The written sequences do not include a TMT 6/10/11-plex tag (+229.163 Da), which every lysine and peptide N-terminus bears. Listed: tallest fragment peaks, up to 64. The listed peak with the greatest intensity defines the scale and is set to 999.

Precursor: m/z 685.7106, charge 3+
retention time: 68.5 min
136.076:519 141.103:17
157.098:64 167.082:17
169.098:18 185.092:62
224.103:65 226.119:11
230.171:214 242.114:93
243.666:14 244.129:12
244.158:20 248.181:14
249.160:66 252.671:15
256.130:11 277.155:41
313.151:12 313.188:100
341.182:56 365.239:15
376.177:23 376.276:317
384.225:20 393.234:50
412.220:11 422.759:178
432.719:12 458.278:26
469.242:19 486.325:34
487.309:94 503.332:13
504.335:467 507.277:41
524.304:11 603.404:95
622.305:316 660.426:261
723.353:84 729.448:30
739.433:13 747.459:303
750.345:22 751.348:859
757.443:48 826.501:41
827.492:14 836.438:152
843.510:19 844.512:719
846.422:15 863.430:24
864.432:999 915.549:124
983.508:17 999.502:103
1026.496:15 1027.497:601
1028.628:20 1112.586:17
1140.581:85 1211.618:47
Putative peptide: YNDEIYIAPSGVQK
Certainty: almost certain, 99%
Other candidates: none close
Molecular formula: C88[13C]8H149N19[15N]2O28
Precursor error: +0.5 ppm
Observed mass: 2054.110 Da
Stretches of unproven order: none
Peak identities:
* 136.076 = immonium Y
* 141.103 = int AP-CO
* 157.098 = int GV
* 167.082 = int PS-H2O
* 169.098 = int AP
* 185.092 = int PS
* 224.103 = int PSG-H2O
* 226.119 = int SGV-H2O
* 230.171 = intact tag
* 242.114 = int PSG
* 244.129 = int SGV
* 244.158 = y2-NH3 2+
* 249.160 = int IY-CO
* 252.671 = y2 2+
* 256.130 = int APS
* 277.155 = int IY
* 313.151 = int APSG
* 341.182 = int PSGV
* 365.239 = a1
* 376.276 = y1
* 393.234 = b1
* 422.759 = y6 2+
* 458.278 = y7 2+
* 469.242 = int PSGVQ
* 486.325 = y2-H2O
* 487.309 = y2-NH3
* 504.335 = y2
* 507.277 = b2
* 603.404 = y3
* 622.305 = b3
* 660.426 = y4
* 723.353 = a4
* 729.448 = y5-H2O
* 747.459 = y5
* 751.348 = b4
* 826.501 = y6-H2O
* 827.492 = y6-NH3
* 836.438 = a5
* 844.512 = y6
* 846.422 = b5-H2O
* 864.432 = b5
* 915.549 = y7
* 999.502 = a6
* 1027.497 = b6
* 1028.628 = y8
* 1112.586 = a7
* 1140.581 = b7
* 1211.618 = b8

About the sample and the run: Derived from Drosophila melanogaster. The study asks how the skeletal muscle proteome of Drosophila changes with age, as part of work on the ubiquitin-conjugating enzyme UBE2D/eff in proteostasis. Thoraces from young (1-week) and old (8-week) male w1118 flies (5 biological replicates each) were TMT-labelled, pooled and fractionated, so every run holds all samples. Conditions of this sample: run type: fraction series; strain: w1118; material: thorax (skeletal muscle), male; mixed conditions: age 1 week and 8 weeks; fraction: 15. Enzymatic digestion was performed using trypsin. Setup: Orbitrap Fusion, HCD.